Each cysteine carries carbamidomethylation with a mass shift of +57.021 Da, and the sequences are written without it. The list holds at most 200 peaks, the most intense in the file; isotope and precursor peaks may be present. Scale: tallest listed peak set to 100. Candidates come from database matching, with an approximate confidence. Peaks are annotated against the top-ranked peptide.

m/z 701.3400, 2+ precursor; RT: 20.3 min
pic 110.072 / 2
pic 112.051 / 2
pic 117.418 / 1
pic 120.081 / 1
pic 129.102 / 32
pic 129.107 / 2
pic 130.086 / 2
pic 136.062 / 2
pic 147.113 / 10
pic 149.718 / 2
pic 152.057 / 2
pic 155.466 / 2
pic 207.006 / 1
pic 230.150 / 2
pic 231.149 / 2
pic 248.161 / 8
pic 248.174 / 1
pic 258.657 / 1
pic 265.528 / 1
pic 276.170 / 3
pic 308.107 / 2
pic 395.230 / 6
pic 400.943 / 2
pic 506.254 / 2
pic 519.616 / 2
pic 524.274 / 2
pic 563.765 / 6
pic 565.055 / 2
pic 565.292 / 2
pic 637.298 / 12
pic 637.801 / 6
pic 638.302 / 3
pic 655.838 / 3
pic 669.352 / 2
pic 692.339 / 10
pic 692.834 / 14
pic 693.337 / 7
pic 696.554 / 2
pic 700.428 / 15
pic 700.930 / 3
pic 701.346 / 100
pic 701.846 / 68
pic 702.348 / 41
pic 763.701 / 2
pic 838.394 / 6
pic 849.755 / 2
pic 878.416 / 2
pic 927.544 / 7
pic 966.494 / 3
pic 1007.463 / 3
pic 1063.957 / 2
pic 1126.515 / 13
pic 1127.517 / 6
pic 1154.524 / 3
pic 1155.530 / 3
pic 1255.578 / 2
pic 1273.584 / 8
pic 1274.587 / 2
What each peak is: 147.113 y1 +K; 248.161 y2 +T; 395.230 y3 +F; 524.274 y4 +E; 838.394 y7 +NAE; 966.494 y8 +K; 1126.515 y9 +C; 563.765 y9²⁺; 1273.584 y10 +F; 637.298 y10²⁺; 276.170 b2 +KF; 878.416 b7; 1007.463 b8 +E; 1154.524 b9 +F; 1255.578 b10 +T; 129.102 y1-H2O; 130.086 y1-NH3; 230.150 y2-H2O; 506.254 y4-H2O; 248.174 a2; 692.339 parent-H2O²⁺; 692.834 parent-NH3²⁺; 701.346 parent²⁺; 308.107 int(FC); 120.081 F immonium; 637.801 y10²⁺ M+1; 638.302 y10²⁺ M+2; 693.337 parent-NH3²⁺ M+1; 701.846 parent²⁺ M+1; 702.348 parent²⁺ M+2; 1127.517 y9 M+1; 1155.530 b9 M+1; 1274.587 y10 M+1
Proposed peptide: KFCKNAEEFTK (0.90)
Elemental formula: C62H96N16O19S
Theoretical neutral mass: 1400.6758 Da
Bonds covered: 8 of 10
Precursor neutral mass: 1400.665 Da
Order taken from the database: N5-E7

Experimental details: Sample origin: Homo sapiens. Sample details: strain: K562; material: cytoplasmic fraction; extract: total protein; method: nanoLC-MS/MS Q Exactive Plus, data-dependent. The protease used was trypsin. Fragmentation = HCD.